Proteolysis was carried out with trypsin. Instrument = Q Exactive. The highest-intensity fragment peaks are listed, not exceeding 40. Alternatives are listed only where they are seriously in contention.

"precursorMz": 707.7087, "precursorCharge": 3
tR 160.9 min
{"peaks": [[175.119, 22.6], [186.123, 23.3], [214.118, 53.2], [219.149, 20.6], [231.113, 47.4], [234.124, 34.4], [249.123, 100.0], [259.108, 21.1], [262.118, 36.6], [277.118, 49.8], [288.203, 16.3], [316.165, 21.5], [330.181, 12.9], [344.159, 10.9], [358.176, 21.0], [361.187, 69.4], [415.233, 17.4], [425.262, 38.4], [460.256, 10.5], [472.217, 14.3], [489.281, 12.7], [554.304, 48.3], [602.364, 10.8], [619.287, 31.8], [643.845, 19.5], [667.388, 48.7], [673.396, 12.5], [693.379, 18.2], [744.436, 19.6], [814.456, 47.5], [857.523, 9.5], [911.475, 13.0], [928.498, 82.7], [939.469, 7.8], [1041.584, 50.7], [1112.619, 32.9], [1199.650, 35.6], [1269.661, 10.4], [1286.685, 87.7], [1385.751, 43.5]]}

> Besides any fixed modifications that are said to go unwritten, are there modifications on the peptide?
No reportable modification.

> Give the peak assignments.
- y1, 175.119
- y2, 288.203
- y3, 425.262
- y4, 554.304
- y5, 667.388
- y6, 814.456
- y7, 928.498
- y8, 1041.584
- y9, 1112.619
- y10, 1199.650
- y11, 1286.685
- y11++, 643.845
- y12, 1385.751
- y12++, 693.379
- b2, 277.118
- y7-NH3, 911.475
- y11-NH3, 1269.661
- b2-H2O, 259.108
- b3-H2O, 358.176
- b4-H2O, 472.217
- b5-H2O, 619.287
- a2, 249.123
- int(NF-CO), 234.124
- int(NF), 262.118
- int(VNFV), 460.256

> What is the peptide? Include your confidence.
EFVNFVVSSALNFIEHLR (very strong, 99%)
Likely interfering peptide: NVFFSPLSVSLALAALSVGAR, 3+, precursor 707.07. Ions: b2 214.118, b3 361.187, y5 489.281, y6 602.364, y7 673.396, y8 744.436, y9 857.523